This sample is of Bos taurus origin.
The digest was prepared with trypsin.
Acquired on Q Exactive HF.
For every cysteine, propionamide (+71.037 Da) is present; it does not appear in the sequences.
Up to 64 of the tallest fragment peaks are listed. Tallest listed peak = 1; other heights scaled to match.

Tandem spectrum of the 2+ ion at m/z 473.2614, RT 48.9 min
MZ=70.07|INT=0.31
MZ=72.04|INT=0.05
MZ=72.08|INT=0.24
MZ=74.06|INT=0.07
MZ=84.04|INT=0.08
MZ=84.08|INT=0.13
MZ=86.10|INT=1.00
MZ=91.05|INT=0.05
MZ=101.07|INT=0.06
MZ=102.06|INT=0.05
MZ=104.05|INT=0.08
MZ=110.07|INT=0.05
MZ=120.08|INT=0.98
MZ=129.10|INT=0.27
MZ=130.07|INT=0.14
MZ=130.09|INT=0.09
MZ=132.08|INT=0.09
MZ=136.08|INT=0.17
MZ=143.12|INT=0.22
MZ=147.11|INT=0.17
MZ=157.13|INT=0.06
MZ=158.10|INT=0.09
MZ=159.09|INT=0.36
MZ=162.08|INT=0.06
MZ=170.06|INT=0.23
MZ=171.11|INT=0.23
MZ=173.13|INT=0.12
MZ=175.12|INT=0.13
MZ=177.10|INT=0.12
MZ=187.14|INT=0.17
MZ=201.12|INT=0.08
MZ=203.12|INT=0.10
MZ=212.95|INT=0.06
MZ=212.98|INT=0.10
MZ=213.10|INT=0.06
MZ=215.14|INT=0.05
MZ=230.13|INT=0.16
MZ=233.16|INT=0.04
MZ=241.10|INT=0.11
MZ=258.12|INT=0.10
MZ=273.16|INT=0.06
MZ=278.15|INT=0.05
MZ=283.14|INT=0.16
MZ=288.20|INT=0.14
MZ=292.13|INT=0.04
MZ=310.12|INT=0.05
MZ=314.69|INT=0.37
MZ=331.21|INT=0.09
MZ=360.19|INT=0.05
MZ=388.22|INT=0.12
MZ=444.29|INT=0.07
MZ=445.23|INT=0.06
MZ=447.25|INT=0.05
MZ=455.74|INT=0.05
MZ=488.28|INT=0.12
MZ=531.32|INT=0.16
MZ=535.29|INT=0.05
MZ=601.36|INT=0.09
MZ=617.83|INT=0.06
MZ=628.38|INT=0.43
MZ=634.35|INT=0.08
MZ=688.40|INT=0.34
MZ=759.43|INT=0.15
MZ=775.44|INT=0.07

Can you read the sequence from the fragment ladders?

Precursor neutral mass is 944.508 Da (m/z 473.2614, charge state 2+).

y series, read from the C-terminus, starting from water plus a proton (19.018):
y1 175.12: +156.10 = R
y2 288.20: +113.08 = L/I
y4 488.28: +200.08 = a gap (could be A + E, in either order)
y5 601.36: +113.08 = L/I
y6 688.40: +87.04 = S
y7 759.43: +71.03 = A
Remaining mass between the last y ion and MH+: 186.09 = W

Together the steps give WASL<gap 200.08>LR, with each open stretch written as its mass. L is written for L/I.

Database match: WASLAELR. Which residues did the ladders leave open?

Gap 200.08 -> AE (200.080)
Whole peptide: calculated 944.508 Da, measured 944.508.

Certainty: very strong, 99%
Fragment matches: imm E-H2O = 84.04 | imm L/I = 86.10 | imm E = 102.06 | imm W = 159.09 | y1 = 175.12 | a2 = 230.13 | b2 = 258.12 | y2 = 288.20 | y4 = 488.28 | y5 = 601.36 | y6 = 688.40 | y7 = 759.43